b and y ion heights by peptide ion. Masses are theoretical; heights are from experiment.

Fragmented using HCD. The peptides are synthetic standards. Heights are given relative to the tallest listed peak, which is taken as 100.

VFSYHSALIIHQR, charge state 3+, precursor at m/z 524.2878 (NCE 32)
175.119 24 y1
220.622 11 y3^2+
247.144 21 b2
277.164 25 y4^2+
303.178 26 y2
334.176 6 b3
390.248 7 y6^2+
440.236 89 y3
469.283 8 y8^2+
537.812 84 y9^2+
553.320 76 y4
619.344 9 y10^2+
662.860 100 y11^2+
666.405 33 y5
736.394 67 y12^2+
779.489 32 y6
850.526 29 y7
905.452 24 b8
937.558 82 y8
1018.536 22 b9

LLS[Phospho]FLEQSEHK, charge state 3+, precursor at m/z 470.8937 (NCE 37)
147.113 44 y1
207.111 13 y3^2+
227.175 96 b2
284.172 100 y2
413.214 28 y3
500.246 80 y4
628.305 49 y5
757.348 100 y6
870.432 48 y7
1017.500 17 y8

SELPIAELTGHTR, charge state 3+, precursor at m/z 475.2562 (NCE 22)
217.082 35 b2
330.166 10 b3
442.733 3 y8^2+
470.247 2 y4
499.275 3 y9^2+
547.801 100 y10^2+
571.295 3 y5
604.343 41 y11^2+
684.379 2 y6
813.421 1 y7
884.458 5 y8

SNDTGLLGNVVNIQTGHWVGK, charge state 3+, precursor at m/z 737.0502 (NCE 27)
147.113 10 y1
202.082 41 b2
204.134 24 y2
303.203 12 y3
317.109 29 b3
418.157 17 b4
475.178 6 b5
489.282 12 y4
513.280 5 y9^2+
588.262 17 b6
619.836 12 y11^2+
626.341 5 y5
669.370 7 y12^2+
683.362 11 y6
701.346 12 b7
726.391 13 y13^2+
754.902 100 y14^2+
784.410 15 y7
811.444 81 y15^2+
867.986 16 y16^2+
896.497 71 y17^2+
912.469 27 y8
947.021 39 y18^2+
1004.534 35 y19^2+
1025.553 15 y9
1070.548 3 b11
1139.596 36 y10
1238.664 25 y11
1337.732 4 y12
1508.797 7 y14

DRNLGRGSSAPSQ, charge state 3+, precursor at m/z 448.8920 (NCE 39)
147.076 68 y1
234.108 13 y2
272.135 7 b2
331.161 9 y3
356.696 7 b6^2+
385.207 4 b7^2+
386.178 4 b3
428.723 7 b8^2+
472.239 88 b9^2+
499.262 11 b4
507.757 100 b10^2+
556.284 15 b5
599.800 12 b12^2+
943.470 4 b9

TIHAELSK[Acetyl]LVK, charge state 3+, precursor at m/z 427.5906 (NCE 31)
147.113 64 y1
180.136 1 y3^2+
215.139 3 b2
246.181 51 y2
265.189 5 y4^2+
276.642 7 b5^2+
308.705 7 y5^2+
352.198 48 b3
359.265 46 y3
365.247 2 y6^2+
423.235 37 b4
529.371 53 y4
533.816 26 y9^2+
552.278 84 b5
590.358 4 y10^2+
616.403 100 y5
665.362 29 b6
729.487 16 y6
752.394 9 b7
858.529 9 y7
922.499 4 b8
929.567 17 y8
1035.583 2 b9

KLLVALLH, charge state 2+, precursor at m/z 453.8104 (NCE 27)
156.077 100 y1
242.186 18 b2
269.161 29 y2
355.270 12 b3
382.245 11 y3
453.282 34 y4
525.376 5 b5
552.350 35 y5
638.460 14 b6
665.434 82 y6
751.544 27 b7
778.519 41 y7

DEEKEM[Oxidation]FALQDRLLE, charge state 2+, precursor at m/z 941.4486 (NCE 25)
245.077 13 b2
261.145 2 y2
374.119 14 b3
374.229 1 y3
502.214 8 b4
530.330 27 y4
631.257 24 b5
645.357 20 y5
754.893 46 y12^2+
773.415 33 y6
778.292 13 b6
811.380 44 b13^2+
819.414 60 y13^2+
867.922 100 b14^2+
883.935 39 y14^2+
886.499 35 y7
925.361 11 b7
957.536 33 y8
996.398 12 b8
1104.605 25 y9
1109.482 11 b9
1237.541 5 b10
1251.640 18 y10
1352.568 9 b11
1380.683 24 y11